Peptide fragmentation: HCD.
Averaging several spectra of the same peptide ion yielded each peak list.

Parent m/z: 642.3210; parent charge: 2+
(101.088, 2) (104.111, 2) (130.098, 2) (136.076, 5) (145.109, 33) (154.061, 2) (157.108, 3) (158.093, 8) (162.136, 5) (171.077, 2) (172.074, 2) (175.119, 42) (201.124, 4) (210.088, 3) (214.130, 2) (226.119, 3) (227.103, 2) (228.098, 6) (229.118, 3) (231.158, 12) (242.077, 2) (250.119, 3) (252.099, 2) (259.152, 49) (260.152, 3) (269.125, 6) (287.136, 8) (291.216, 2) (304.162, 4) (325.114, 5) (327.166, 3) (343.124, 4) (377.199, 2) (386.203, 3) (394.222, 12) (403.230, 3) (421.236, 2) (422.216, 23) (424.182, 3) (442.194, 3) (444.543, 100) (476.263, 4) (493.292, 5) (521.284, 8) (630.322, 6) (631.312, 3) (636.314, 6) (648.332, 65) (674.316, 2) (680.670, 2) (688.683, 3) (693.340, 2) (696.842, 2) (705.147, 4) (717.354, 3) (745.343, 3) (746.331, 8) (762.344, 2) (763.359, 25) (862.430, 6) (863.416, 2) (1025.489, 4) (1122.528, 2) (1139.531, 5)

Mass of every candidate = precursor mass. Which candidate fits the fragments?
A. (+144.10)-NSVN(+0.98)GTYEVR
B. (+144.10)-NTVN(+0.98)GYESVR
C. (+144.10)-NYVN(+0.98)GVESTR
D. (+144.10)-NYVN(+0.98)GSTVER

Select D ((+144.10)-NYVN(+0.98)GSTVER). Number of matched b and y ions: 4 for A, 5 for B, 10 for C and 12 for D.

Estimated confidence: 99%
Ions assigned: 175.119 [y1]; 304.162 [y2]; 403.230 [y3]; 648.332 [y6]; 763.359 [y7]; 862.430 [y8]; 1025.489 [y9]; 259.152 [b1]; 422.216 [b2]; 521.284 [b3]; 636.314 [b4]; 693.340 [b5]; 157.108 [y1-H2O]; 158.093 [y1-NH3]; 287.136 [y2-NH3]; 386.203 [y3-NH3]; 630.322 [y6-H2O]; 745.343 [y7-H2O]; 746.331 [y7-NH3]; 231.158 [a1]; 394.222 [a2]; 493.292 [a3]; 201.124 [internal-TV]; 229.118 [internal-VE]; 136.076 [imm(Y)]; 145.109 [tag ion]; 260.152 [b1 13C]